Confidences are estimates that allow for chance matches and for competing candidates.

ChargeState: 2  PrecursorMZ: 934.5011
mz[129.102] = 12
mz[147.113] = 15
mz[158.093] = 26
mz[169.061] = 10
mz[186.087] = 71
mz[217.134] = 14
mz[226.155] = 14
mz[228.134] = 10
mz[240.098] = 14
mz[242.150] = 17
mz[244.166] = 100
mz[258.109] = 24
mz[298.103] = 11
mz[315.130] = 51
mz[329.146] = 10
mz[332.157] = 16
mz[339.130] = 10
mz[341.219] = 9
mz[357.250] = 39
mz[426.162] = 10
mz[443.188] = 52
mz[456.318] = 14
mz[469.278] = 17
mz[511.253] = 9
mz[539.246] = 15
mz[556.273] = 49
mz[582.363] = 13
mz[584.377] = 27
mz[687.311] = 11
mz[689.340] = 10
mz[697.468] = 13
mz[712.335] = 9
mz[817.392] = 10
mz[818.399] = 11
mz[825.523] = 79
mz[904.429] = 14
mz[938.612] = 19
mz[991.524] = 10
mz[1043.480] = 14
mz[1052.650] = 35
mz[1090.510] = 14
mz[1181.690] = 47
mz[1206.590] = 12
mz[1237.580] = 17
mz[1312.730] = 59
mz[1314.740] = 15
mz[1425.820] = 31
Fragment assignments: 147.113 is y1 +K, 244.166 is y2 +P, 357.250 is y3 +L, 456.318 is y4 +V, 584.377 is y5 +Q, 697.468 is y6 +I, 825.523 is y8 +GA, 938.612 is y9 +I, 1052.650 is y10 +N, 1181.690 is y11 +E, 1312.730 is y12 +M, 1425.820 is y13 +L, 186.087 is b2 +NA, 315.130 is b3 +E, 443.188 is b4 +Q, 556.273 is b5 +L, 687.311 is b6 +M, 1043.480 is b9 +ENI, 129.102 is y1-H2O, 226.155 is y2-H2O, 169.061 is b2-NH3, 298.103 is b3-NH3, 426.162 is b4-NH3, 539.246 is b5-NH3, 158.093 is a2, 228.134 is NI internal, 240.098 is EQ-H2O internal, 242.150 is QL internal, 258.109 is EQ internal, 329.146 is AEQ internal, 341.219 is IQV internal
Best hit: NAEQLMENIGAIQVLPK, high
Modifications: none | Elemental formula: C81H138N22O26S | Theoretical neutral mass: 1866.9873 Da | Precursor error: +0.2 ppm | Intensity explained: 82% | Source protein: Voltage-gated potassium channel subunit beta-2 (Kcnab2, P62482) | Protein positions: 326-342 | Organism: Mus musculus | Measured neutral mass: 1866.988 Da | Specificity: one end was not made by the enzyme

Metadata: Organism: Mus musculus. Proteolytic enzyme: trypsin. The mass spectrometer was Q Exactive.